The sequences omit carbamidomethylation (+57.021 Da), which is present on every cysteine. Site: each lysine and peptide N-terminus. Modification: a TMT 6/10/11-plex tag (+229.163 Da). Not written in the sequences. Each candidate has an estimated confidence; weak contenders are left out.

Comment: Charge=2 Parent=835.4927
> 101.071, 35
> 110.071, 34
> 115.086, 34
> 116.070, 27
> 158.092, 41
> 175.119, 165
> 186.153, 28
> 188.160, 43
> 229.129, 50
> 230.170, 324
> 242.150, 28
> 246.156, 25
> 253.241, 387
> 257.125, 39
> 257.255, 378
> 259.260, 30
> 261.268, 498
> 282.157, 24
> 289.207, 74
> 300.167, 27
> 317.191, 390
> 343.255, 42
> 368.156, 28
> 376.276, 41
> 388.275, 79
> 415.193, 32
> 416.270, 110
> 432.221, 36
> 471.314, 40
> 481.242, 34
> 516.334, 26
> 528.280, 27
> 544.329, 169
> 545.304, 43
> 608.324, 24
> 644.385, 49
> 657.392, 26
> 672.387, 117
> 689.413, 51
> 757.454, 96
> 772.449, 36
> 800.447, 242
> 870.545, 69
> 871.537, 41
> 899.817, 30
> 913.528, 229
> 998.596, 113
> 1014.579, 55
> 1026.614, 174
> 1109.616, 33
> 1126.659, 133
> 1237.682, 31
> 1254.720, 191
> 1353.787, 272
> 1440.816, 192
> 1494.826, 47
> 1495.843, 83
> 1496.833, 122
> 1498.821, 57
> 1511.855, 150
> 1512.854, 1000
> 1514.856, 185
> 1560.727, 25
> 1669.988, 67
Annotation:
175.119 y1
246.156 y2
317.191 y3
432.221 y4
545.304 y5
757.454 y7
870.545 y8
998.596 y9
1126.659 y10
1254.720 y11
416.270 b2
544.329 b3
672.387 b4
800.447 b5
913.528 b6
1026.614 b7
1353.787 b10
158.092 y1-NH3
229.129 y2-NH3
300.167 y3-NH3
415.193 y4-NH3
528.280 y5-NH3
1237.682 y11-NH3
289.207 a1
388.275 a2
516.334 a3
772.449 a5
1669.988 precursor
242.150 QL internal
257.125 QQ internal
101.071 imm Q
230.170 whole tag
Best hit: SVQQQLLVLDAAR
Estimated probability: 0.99
Calculated mass: 1668.9726 Da
Precursor mass error: -1.0 ppm
Explained intensity: 48%
Bond coverage: 11 of 12
Protein: Uncharacterized protein (MGAL_10B001404, A0A8B6CWY0)
Residues: 36-48
Measured neutral mass: 1668.971 Da

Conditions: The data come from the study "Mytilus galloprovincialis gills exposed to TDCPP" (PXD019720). Species: Mytilus galloprovincialis. Experimental condition: run type: fraction series; material: gills; mixed conditions: control, solvent control (acetone) and TDCPP 10 µg/L at 7 and 28 days; extract: high pH reversed-phase peptide fraction; fraction: fraction 6. Protease: trypsin. Source instrument: LTQ Orbitrap Elite.